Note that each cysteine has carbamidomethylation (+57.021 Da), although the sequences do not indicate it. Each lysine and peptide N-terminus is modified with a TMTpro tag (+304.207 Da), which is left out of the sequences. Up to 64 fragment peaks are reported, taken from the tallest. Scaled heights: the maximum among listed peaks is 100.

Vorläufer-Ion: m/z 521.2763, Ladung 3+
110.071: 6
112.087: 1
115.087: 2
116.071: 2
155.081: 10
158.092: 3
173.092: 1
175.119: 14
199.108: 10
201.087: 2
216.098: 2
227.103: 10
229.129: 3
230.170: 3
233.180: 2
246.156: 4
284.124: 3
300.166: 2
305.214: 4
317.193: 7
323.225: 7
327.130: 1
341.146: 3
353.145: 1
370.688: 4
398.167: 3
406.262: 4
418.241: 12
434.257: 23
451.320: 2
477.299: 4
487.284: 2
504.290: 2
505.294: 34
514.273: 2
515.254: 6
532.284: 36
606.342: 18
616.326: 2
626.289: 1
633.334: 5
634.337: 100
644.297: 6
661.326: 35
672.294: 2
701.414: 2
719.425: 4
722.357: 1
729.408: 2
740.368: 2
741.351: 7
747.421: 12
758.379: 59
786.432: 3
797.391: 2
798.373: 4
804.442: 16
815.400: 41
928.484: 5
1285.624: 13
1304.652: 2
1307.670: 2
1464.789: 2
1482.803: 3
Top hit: EAELGPENTAAR (near certain)
Mods: only the fixed ones
Chemical formula: C59[13C]7H109N17[15N]2O24
Precursor error: +0.1 ppm
Share of listed intensity explained: 90%
Cleavages seen: 11 of 11
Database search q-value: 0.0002
Observed mass: 1560.807 Da
Order not fixed by the main ion series: none
Fragment ions: 175.119 is y1, 246.156 is y2, 317.193 is y3, 418.241 is y4, 532.284 is y5, 661.326 is y6, 758.379 is y7, 815.400 is y8, 928.484 is y9, 434.257 is b1, 505.294 is b2, 634.337 is b3, 747.421 is b4, 804.442 is b5, 158.092 is y1-NH3, 229.129 is y2-NH3, 300.166 is y3-NH3, 514.273 is y5-H2O, 515.254 is y5-NH3, 644.297 is y6-NH3, 740.368 is y7-H2O, 741.351 is y7-NH3, 370.688 is y7-H2O++, 797.391 is y8-H2O, 798.373 is y8-NH3, 487.284 is b2-H2O, 616.326 is b3-H2O, 729.408 is b4-H2O, 786.432 is b5-H2O, 406.262 is a1, 477.299 is a2, 606.342 is a3, 719.425 is a4, 155.081 is int GP, 173.092 is int TA, 199.108 is int PE-CO, 201.087 is int AE, 216.098 is int NT, 227.103 is int PE, 284.124 is int GPE, 341.146 is int PEN, 398.167 is int GPEN, 112.087 is imm R-NH3, 305.214 is intact tag

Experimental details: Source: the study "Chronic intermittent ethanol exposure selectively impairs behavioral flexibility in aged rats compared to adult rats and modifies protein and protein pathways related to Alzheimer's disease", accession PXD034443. Sample species: Rattus norvegicus. Experimental condition: material: hippocampus; time: aged (70 weeks old at start); tmt mix: ethanol gavage and water gavage rats; fraction: 4. Peptides were produced with trypsin as the protease. Measurements were performed with Q Exactive HF as the instrument.